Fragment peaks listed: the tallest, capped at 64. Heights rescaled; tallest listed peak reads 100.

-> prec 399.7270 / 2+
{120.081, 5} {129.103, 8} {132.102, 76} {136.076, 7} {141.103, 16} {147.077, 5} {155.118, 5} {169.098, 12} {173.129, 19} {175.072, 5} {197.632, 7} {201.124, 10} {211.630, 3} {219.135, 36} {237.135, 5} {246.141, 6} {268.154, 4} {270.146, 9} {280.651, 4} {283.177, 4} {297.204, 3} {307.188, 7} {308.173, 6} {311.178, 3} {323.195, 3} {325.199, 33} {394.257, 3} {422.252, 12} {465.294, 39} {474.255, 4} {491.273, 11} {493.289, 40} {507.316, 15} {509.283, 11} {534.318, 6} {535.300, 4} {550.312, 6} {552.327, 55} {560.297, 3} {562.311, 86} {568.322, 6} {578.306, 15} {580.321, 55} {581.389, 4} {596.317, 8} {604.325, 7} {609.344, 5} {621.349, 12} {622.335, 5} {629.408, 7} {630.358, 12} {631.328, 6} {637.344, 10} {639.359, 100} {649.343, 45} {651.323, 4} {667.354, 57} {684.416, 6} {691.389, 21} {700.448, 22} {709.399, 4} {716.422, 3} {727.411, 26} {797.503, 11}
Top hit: APRPASSL
Match probability: 99%
PTMs: none | Calculated monoisotopic mass: 797.4396 Da | Mass error: -0.1 ppm | Explained intensity: 74% | Backbone bonds with an ion: 7 of 7 | Observed mass: 797.439 Da
Labelled peaks: 132.102 is y1 | 141.103 is a2 | 147.077 is internal-SS-CO | 169.098 is b2 | 175.072 is internal-SS | 201.124 is y2-H2O | 211.630 is b4²⁺ | 219.135 is y2 | 297.204 is a3 | 307.188 is b3-H2O | 308.173 is b3-NH3 | 325.199 is b3 | 394.257 is a4 | 422.252 is b4 | 465.294 is a5 | 474.255 is y5 | 493.289 is b5 | 509.283 is internal-PRPAS | 552.327 is a6 | 562.311 is b6-H2O | 580.321 is b6 | 596.317 is internal-PRPASS | 630.358 is y6 | 639.359 is a7 | 649.343 is b7-H2O | 667.354 is b7 | 709.399 is y7-H2O | 727.411 is y7

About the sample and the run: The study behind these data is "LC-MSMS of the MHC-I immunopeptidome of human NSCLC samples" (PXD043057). organism=Homo sapiens. Sample conditions: material: lung tumor tissue; clinical group: non-small cell lung carcinoma; extract: MHC class I immunoprecipitation (W6/32), eluted peptides. The peptides were analyzed without enzymatic digestion. The measurements were made on orbitrap.